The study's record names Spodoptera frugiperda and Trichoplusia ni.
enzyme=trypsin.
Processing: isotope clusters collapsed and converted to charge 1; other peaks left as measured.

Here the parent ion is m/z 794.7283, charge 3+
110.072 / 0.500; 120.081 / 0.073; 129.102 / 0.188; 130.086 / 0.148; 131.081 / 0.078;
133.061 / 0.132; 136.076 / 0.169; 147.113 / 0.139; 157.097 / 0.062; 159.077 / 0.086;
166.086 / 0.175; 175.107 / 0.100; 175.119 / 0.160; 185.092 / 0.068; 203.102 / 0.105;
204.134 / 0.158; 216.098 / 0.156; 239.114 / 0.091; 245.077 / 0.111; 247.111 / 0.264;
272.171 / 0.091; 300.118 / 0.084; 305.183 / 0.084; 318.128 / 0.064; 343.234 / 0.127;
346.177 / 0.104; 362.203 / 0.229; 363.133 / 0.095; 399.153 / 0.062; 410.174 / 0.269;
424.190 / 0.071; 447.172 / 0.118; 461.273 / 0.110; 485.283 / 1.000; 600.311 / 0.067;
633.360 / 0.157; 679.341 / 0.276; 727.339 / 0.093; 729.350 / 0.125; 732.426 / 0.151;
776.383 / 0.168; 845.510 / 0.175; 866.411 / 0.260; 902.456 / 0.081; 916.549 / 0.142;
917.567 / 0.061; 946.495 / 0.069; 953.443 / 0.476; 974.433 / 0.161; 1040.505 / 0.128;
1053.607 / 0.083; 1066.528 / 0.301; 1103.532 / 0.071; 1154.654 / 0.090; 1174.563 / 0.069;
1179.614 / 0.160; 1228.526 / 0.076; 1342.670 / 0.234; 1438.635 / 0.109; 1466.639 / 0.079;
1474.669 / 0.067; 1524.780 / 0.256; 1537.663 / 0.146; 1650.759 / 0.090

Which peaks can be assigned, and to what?
m/z 110.072: Imm-H
m/z 129.102: y1-18
m/z 130.086: y1-17
m/z 131.081: a2
m/z 147.113: y1
m/z 159.077: b2
m/z 204.134: y2
m/z 216.098: b3
m/z 305.183: y3
m/z 362.203: y4
m/z 363.133: b4
m/z 461.273: y5
m/z 633.360: y7
m/z 732.426: y8
m/z 845.510: y9
m/z 866.411: b17-18(2+)
m/z 916.549: y10
m/z 946.495: y19(2+)
m/z 1053.607: y11
m/z 1154.654: y12
m/z 1228.526: b12
m/z 1438.635: a14
m/z 1466.639: b14
m/z 1537.663: b15
m/z 1650.759: b16

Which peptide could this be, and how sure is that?
SAGM[Oxidation]QPTHSISDTHALVTAVGTGK
Match confidence: near certain

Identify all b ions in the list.
b2, b3, b4, b12, b14, b15 and b16.

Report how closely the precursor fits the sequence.
The error is -0.6 ppm relative to the theoretical m/z of 794.7288.